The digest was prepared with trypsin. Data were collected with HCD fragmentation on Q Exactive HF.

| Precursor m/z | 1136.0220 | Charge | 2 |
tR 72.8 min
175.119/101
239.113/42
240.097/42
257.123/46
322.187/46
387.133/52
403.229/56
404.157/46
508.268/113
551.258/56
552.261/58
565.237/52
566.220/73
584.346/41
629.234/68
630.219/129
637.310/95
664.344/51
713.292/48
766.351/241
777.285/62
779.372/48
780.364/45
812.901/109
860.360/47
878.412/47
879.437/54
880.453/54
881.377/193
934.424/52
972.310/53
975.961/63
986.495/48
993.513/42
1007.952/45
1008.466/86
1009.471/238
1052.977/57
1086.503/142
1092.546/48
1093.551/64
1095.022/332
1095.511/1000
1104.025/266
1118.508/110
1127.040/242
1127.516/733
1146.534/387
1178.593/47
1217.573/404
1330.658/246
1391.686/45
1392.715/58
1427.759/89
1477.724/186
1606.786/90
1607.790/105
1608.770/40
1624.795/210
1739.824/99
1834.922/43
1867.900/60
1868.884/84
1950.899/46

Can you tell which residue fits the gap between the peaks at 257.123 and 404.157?
Delta = 147.034; match: methionine (M) with oxidation (residue mass 147.035).

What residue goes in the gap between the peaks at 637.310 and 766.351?
The spacing comes out at 129.041. That corresponds to glutamate (E), residue mass 129.043.

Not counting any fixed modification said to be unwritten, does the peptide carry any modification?
Yes, as follows: oxidation on M3.

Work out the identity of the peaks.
{"y1": 175.119, "b2-H2O": 239.113, "b2-NH3": 240.097, "b2": 257.123, "y2": 322.187, "b3-NH3": 387.133, "b3": 404.157, "y3": 508.268, "b5-H2O": 629.234, "b5-NH3": 630.219, "y4": 637.310, "y5": 766.351, "b6-NH3": 777.285, "y12(2+)": 812.901, "y6": 881.377, "y15-CH4SO(2+)": 975.961, "y15(2+)": 1007.952, "y7": 1009.471, "parent-CH4SO(2+)": 1104.025, "parent-NH3(2+)": 1127.516, "y8": 1146.534, "y9": 1217.573, "y10": 1330.658, "y11": 1477.724, "y12-H2O": 1606.786, "y12-H2O+i": 1607.790, "y12": 1624.795, "y13": 1739.824, "y14": 1867.900}

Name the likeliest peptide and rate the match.
QQM[Oxidation]QDFFLAHKDEEWFR (99%)

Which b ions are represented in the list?
b2 and b3.

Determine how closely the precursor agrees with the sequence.
From the calculated m/z, 1136.0180, an error of +3.5 ppm follows.

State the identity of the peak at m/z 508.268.
The ion y3 accounts for m/z 508.268: the last 3 residues (WFR), charge 1+.